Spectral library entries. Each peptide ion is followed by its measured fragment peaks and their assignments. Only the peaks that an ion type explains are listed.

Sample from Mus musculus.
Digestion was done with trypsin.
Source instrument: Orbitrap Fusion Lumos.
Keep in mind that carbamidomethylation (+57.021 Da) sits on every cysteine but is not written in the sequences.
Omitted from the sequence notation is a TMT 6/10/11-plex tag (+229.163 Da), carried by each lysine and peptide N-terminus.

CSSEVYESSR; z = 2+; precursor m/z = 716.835
136.076 66 imm. Y
158.093 33 y_1-NH3
175.119 100 y_1
230.170 82 whole tag
245.124 10 y_2-NH3
262.151 13 y_2
332.157 9 y_3-NH3
349.184 18 y_3
362.207 23 a_1
390.201 21 b_1
477.232 8 b_2
665.315 14 a_4
693.308 60 b_4
792.375 26 b_5
955.441 10 b_6
956.440 11 y_8
1043.466 9 y_9
1084.480 9 b_7
Certainty: almost certain

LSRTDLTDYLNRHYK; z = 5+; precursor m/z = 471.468
136.076 94 imm. Y
230.171 35 whole tag
293.698 4 b_3++
338.703 5 y_3++
343.255 5 b_1
376.276 35 y_1
401.735 100 b_5++
458.278 11 b_6++
465.262 9 y_5-NH3++
473.775 32 y_5++
499.796 9 b_7-H2O++
508.801 6 b_7++
530.318 37 y_6++
539.340 19 y_2
557.309 5 b_8-H2O++
559.976 5 b_12+++
566.315 71 b_8++
611.849 12 y_7++
669.363 7 y_8++
676.399 11 y_3
785.436 10 b_5-NH3
Certainty: almost certain

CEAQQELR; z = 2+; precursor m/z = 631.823
158.093 25 y_1-NH3
175.119 92 y_1
230.170 100 whole tag
240.098 12 QE-H2O internal
258.109 10 QE internal
271.177 12 y_2-NH3
288.203 63 y_2
362.207 15 a_1
390.201 16 b_1
491.249 10 a_2
519.244 34 b_2
590.281 38 b_3
718.340 42 b_4
744.405 11 y_6
846.398 28 b_5
873.442 11 y_7
975.440 28 b_6
Certainty: almost certain

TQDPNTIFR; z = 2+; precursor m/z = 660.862
175.119 20 y_1
230.171 100 whole tag
303.224 11 a_1
305.162 7 y_2-NH3
313.152 12 PNT internal
331.219 19 b_1
418.251 24 y_3-NH3
459.278 10 b_2
574.305 53 b_3
747.418 78 y_6
785.402 7 b_5
Certainty: almost certain

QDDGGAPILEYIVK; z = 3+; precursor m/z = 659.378
136.076 20 imm. Y
183.149 15 PI-CO internal
211.144 8 PI internal
215.139 5 LE-CO internal
230.171 28 whole tag
243.134 11 LE internal
376.276 46 y_1
453.271 3 PILE internal
473.257 4 b_2
475.345 55 y_2
588.283 8 b_3
588.429 29 y_3
702.327 29 b_5
745.370 14 a_6
751.492 16 y_4
755.353 5 b_6-H2O
773.364 100 b_6
870.416 7 b_7
880.536 8 y_5
955.505 6 a_8
983.500 24 b_8
993.617 5 y_6
1096.585 8 b_9
1225.624 6 b_10
Certainty: almost certain